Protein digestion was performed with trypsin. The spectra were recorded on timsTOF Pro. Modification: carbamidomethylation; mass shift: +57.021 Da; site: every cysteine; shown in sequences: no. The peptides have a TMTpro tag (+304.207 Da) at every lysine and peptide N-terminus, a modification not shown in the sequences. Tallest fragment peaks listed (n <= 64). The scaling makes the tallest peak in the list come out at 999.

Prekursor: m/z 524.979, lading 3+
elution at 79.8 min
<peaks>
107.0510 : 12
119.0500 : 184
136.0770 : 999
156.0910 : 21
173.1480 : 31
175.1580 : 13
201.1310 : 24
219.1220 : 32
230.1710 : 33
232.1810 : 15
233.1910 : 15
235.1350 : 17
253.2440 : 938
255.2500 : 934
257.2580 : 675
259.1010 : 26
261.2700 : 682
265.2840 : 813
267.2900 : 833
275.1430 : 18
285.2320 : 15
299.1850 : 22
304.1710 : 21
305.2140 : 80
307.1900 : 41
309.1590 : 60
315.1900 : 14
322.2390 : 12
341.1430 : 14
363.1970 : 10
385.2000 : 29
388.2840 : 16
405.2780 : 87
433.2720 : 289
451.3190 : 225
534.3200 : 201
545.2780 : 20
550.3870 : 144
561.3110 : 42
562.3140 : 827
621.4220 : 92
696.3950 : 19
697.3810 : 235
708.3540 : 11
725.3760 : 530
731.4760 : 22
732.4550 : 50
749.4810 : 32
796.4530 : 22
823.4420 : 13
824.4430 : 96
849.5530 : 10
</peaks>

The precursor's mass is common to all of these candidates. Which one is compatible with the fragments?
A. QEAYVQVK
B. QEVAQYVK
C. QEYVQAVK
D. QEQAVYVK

Result: C, QEYVQAVK. Matched b and y ions per candidate: 4 for A, 4 for B, 8 for C and 4 for D.

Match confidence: very high
Fragment ions: imm(Y) 136.0770 | b2 562.3140 | b3 725.3760 | b1 433.2720 | a3 697.3810 | y1 451.3190 | a2 534.3200 | y2 550.3870 | b4 824.4430 | y3 621.4220 | a1 405.2780 | whole tag 305.2140 | y4-NH3 732.4550 | y4 749.4810 | a4 796.4530 | y4-H2O 731.4760 | b3-NH3 708.3540